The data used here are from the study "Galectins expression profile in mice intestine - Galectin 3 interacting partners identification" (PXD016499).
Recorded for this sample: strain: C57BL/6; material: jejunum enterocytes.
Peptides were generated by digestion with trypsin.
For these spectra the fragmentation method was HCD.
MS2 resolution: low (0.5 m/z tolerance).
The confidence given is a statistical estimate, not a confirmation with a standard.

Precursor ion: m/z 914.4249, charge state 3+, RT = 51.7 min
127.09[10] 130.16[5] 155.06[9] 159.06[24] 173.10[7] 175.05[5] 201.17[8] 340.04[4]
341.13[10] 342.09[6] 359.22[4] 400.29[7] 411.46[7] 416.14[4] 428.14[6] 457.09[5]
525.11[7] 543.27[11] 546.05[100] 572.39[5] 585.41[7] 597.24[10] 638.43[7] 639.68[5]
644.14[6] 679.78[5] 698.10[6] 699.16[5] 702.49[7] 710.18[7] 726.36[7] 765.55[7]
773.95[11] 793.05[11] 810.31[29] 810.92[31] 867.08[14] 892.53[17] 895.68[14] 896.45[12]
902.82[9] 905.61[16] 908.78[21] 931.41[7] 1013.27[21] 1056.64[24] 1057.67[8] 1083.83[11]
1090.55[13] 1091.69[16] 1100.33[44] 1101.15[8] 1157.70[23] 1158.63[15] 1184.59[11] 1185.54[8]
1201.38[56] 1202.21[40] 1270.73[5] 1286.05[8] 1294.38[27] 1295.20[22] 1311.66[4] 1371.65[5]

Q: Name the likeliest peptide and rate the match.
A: {"GPWSDSSYEWNKVDPYEREQLR": "99%"}

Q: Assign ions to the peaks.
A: a2 (127.09), b2 (155.06), Imm-W (159.06), y1 (175.05), b3 (341.13), a4 (400.29), y3 (416.14), b4 (428.14), b5-H2O (525.11), b5 (543.27), y8(2+) (546.05), y12(2+) (773.95), y13(2+) (867.08), y21(3+) (895.68), precursor-H2O(3+) (908.78), y14(2+) (931.41), y15(2+) (1013.27), y16(2+) (1056.64), y8 (1090.55), y17(2+) (1100.33), y18(2+) (1157.70), y19(2+) (1201.38), y20(2+) (1294.38)